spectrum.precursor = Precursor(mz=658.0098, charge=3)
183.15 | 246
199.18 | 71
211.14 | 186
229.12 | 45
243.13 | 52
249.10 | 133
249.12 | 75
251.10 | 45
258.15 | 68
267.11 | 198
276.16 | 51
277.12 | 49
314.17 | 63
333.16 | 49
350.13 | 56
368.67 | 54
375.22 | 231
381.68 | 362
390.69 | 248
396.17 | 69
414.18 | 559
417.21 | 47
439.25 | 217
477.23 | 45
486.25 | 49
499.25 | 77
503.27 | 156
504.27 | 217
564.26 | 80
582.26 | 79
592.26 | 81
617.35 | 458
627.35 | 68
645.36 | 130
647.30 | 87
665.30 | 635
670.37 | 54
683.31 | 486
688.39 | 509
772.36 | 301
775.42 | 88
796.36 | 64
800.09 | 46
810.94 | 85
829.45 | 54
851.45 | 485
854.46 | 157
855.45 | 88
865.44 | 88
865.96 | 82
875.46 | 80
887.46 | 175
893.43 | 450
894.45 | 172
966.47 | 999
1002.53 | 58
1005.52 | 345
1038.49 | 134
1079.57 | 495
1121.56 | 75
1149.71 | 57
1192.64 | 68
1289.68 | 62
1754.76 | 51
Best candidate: Q(+0.98)HFPATPLLDYALEVEK (99%)
Chemical formula: C92H138N20O28; Theoretical neutral mass: 1970.9989 Da; Intensity explained: 70%; Protein: ATP-citrate synthase (ACLY, P53396); Position in protein: 996-1012; Species: Homo sapiens; Precursor neutral mass: 1971.008 Da; Residues the ladder does not order: Q1-H2, P4-A5, E16-K17
Peak assignments: 183.15: PL-CO internal; 211.14: PL internal; 229.12: LD internal; 243.13: LE internal; 249.10: b2-H2O; 258.15: y2-H2O; 267.11: b2; 276.16: y2; 314.17: ALE internal; 333.16: b6-H2O++; 350.13: DYA internal; 375.22: y3; 381.68: b7-H2O++; 390.69: b7++; 396.17: b3-H2O; 414.18: b3; 417.21: FPAT internal; 439.25: PLLD internal; 477.23: YALE internal; 486.25: y4-H2O; 504.27: y4; 564.26: b5-H2O; 582.26: b5; 617.35: y5; 645.36: y11++; 665.30: b6-H2O; 670.37: y6-H2O; 683.31: b6; 688.39: y6; 851.45: y7; 966.47: y8; 1079.57: y9; 1121.56: b10; 1192.64: y10; 1289.68: y11

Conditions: Source organism: Homo sapiens. Sample details: run type: fraction series; material: cell lysate tryptic digest; method: 2D SCX-RP UHPLC-MS/MS, long gradients; fraction: SCX 50 mM salt step. The sample was digested using trypsin. Fragmentation was done with HCD.